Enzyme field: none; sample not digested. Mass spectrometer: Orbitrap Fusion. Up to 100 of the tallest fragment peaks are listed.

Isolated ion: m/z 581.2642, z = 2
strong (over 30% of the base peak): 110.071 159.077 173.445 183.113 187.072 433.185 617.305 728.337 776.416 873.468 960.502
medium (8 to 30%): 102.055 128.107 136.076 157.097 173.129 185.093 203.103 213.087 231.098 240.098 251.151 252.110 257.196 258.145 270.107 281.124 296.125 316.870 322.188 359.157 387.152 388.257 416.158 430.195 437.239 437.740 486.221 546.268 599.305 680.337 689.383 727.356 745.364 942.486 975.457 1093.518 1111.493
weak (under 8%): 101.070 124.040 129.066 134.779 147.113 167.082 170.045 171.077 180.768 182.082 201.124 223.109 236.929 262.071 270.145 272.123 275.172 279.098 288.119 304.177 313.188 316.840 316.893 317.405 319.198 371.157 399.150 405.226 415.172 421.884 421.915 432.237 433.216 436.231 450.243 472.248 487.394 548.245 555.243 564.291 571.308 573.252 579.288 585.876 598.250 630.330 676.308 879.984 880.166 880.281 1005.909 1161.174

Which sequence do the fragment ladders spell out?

The precursor m/z of 581.2642 at charge 2+ translates to a neutral mass of 1160.514 Da.

y series, C-terminal end first, starting from the mass of water plus a proton (19.018):
y1 182.082: +163.064 = Y
y2 296.125: +114.043 = N
y3 433.185: +137.060 = H
y4 546.268: +113.083 = L/I
y5 617.305: +71.037 = A
y6 745.364: +128.059 = Q
y8 975.457: +230.093 = a gap that may be E + T, or M + V (this step gives no order)
From the last y ion to the intact peptide (MH+): 186.06 = a gap that may be W, or A + D, or E + G (this step gives no order)

b ions: N-terminus first, starting mass one proton (1.007):
b 187.072: +186.065 = a gap that may be W, or A + D, or E + G (this step gives no order)
b 288.119: +101.047 = T

The complement of y 745.364 lies 129.05 from b 288.119: E

So far the sequence reads <186.065>TEQALHNY, with masses in place of the unread parts. L is written for L/I.

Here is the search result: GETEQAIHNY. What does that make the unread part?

- GE: calculated 186.064, observed 186.065
The peptide's calculated mass is 1160.510 Da.

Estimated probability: 0.99
Fragment ions: 433.19 -> y3 | 187.07 -> b2 | 159.08 -> a2 | 728.34 -> y6-NH3 | 110.07 -> immonium H | 617.31 -> y5 | 270.11 -> b3-H2O | 430.20 -> TEQA internal | 745.36 -> y6 | 136.08 -> immonium Y | 975.46 -> y8 | 296.13 -> y2 | 102.06 -> immonium E | 322.19 -> AIH internal | 359.16 -> TEQ internal | 416.16 -> y3-NH3 | 546.27 -> y4 | 279.10 -> y2-NH3 | 450.24 -> QAIH internal | 288.12 -> b3 | 313.19 -> QAI internal | 598.25 -> b6-H2O | 101.07 -> immonium Q | 415.17 -> y3-H2O | 399.15 -> b4-H2O | 436.23 -> AIHN internal | 182.08 -> y1
Probably co-isolated: VTSPSSDVIQK [z=2] - 147.11 -> y1 | 201.12 -> b2 | 275.17 -> y2 | 388.26 -> y3 | 689.38 -> y6 | 776.42 -> y7 | 873.47 -> y8 | 960.50 -> y9